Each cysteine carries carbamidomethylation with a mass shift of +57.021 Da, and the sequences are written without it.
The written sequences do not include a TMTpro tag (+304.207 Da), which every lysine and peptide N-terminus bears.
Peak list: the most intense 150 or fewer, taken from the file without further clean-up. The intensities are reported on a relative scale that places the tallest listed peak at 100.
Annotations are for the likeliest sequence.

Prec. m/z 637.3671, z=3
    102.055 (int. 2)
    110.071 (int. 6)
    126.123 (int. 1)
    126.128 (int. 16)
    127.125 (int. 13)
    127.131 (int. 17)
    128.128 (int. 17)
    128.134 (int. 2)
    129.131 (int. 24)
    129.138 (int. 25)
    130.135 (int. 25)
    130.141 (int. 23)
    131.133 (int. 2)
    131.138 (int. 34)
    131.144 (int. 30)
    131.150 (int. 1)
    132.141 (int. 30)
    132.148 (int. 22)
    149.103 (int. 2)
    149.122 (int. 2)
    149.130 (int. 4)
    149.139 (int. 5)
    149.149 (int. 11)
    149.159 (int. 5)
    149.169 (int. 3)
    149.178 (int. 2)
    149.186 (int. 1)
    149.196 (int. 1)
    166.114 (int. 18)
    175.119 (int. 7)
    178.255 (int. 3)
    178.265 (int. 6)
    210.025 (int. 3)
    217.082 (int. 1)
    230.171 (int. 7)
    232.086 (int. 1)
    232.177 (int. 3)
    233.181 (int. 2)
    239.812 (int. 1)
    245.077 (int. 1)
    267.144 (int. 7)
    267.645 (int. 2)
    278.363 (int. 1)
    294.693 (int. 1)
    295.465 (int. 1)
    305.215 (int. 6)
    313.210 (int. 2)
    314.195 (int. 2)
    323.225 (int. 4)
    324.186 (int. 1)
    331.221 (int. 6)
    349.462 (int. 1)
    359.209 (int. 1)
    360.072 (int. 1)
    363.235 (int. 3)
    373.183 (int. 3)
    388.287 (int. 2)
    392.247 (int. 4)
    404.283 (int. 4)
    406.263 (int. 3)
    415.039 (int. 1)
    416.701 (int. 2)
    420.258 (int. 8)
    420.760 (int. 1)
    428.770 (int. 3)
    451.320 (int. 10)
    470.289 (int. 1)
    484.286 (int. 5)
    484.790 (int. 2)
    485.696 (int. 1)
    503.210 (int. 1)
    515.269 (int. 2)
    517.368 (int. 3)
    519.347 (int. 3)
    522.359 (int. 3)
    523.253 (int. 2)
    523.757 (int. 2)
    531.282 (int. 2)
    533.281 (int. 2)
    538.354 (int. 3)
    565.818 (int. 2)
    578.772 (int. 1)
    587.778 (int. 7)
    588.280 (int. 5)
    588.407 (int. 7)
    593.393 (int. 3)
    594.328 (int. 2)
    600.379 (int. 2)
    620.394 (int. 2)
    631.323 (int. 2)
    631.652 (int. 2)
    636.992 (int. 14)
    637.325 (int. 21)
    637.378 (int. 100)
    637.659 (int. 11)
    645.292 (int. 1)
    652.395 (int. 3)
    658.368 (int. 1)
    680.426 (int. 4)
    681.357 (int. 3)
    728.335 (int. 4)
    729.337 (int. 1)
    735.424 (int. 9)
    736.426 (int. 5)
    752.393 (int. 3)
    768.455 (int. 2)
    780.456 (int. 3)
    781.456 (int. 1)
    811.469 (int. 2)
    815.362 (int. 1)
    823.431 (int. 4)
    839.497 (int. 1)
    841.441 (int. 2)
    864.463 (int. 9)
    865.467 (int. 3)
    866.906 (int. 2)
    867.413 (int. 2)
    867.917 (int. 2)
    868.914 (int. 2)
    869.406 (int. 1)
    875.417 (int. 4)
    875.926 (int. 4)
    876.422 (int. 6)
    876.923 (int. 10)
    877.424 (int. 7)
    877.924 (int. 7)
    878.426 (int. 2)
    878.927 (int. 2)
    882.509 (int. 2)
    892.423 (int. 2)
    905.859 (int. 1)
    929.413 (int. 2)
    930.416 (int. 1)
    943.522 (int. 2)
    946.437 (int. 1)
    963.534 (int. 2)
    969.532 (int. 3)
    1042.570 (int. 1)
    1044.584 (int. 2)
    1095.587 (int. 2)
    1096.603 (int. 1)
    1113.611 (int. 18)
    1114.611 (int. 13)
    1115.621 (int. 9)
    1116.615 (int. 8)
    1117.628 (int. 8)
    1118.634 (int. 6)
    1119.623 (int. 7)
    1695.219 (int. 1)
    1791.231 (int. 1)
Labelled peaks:
451.320  y1 +K
538.354  y2 +S
652.395  y3 +N
780.456  y4 +Q
943.522  y5 +Y
404.283  b1 +V
517.368  b2 +I
588.407  b3 +A
363.235  b4++ +H
420.258  b5++ +N
484.286  b6++ +Q
565.818  b7++ +Y
1113.611  b7-NH3
110.071  H immonium
305.215  intact tag
126.123  reporter
126.128  reporter
127.125  reporter
127.131  reporter
128.128  reporter
128.134  reporter
129.131  reporter
129.138  reporter
130.135  reporter
130.141  reporter
131.133  reporter
131.138  reporter
131.144  reporter
131.150  reporter
132.141  reporter
132.148  reporter
420.760  b5++ iso1
484.790  b6++ iso1
781.456  y4 iso1
1114.611  b7-NH3 iso1
1115.621  b7-NH3 iso2
1116.615  b7-NH3 iso3
Peptide candidates:
1. VIAHNQYQNSK (99%)
Mods: only the fixed ones | Chemical formula: C72[13C]14H138N20[15N]4O24 | Theoretical neutral mass: 1909.0667 Da | Matched intensity: 45% | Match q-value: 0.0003 | Precursor neutral mass: 1909.079 Da | Order taken from the database: none
Likely also present: TLTDEVNSPDSDRR/3 at m/z 636.99, with y1 175.119, y2 331.221, b2 519.347, y4 533.281, b3 620.394, b4 735.424, b5 864.463, y8 946.437, b6 963.534

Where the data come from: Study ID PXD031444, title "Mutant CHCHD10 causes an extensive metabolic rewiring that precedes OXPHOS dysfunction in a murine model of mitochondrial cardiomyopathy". Taxon: Mus musculus. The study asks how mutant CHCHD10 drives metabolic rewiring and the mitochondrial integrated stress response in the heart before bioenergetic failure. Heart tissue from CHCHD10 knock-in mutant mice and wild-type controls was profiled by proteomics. Sample conditions: material: heart. Digested with trypsin. Setup: Orbitrap Fusion Lumos, HCD.